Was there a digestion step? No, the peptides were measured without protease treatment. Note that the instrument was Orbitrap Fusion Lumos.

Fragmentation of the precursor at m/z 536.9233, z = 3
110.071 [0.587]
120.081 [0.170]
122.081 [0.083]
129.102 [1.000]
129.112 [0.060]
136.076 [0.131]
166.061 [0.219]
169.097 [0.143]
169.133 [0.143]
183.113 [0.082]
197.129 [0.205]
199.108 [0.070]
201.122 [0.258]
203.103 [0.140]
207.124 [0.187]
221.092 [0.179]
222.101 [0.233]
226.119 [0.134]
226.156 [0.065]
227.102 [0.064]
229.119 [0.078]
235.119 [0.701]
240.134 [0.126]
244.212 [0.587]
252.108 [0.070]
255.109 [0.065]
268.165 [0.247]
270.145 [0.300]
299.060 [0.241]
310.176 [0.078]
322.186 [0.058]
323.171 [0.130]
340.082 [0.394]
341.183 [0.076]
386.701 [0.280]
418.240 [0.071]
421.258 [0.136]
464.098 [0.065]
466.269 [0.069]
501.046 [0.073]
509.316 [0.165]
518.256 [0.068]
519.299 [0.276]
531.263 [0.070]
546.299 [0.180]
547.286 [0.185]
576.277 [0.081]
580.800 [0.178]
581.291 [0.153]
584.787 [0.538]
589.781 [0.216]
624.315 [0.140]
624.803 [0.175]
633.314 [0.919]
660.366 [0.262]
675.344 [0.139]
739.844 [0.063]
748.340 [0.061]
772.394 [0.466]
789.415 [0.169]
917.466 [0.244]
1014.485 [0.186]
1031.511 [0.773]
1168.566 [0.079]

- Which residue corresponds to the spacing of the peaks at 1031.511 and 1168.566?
  Observed 137.055, residue mass 137.059, matched to histidine (H).

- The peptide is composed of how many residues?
  The peptide is 14 residues long.

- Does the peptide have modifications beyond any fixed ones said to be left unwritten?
  No, none to report.

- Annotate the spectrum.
  418.240 (y4), 547.286 (y5), 660.366 (y6), 789.415 (y7), 917.466 (y8), 1031.511 (y9), 1168.566 (y10), 584.787 (y10(2+)), 633.314 (y11(2+)), 748.340 (y13(2+)), 229.119 (b2), 1014.485 (y9-NH3), 576.277 (y10-NH3(2+)), 624.315 (y11-H2O(2+)), 624.803 (y11-NH3(2+)), 201.122 (a2), 207.124 (internal PH-CO), 235.119 (internal PH), 252.108 (internal HN), 110.071 (Imm-H), 129.112 (Imm-R)

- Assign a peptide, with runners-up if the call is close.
  IDDPHNQEIERGVS, 99%

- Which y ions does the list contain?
  y4, y5, y6, y7, y8, y9, y10, y11 and y13.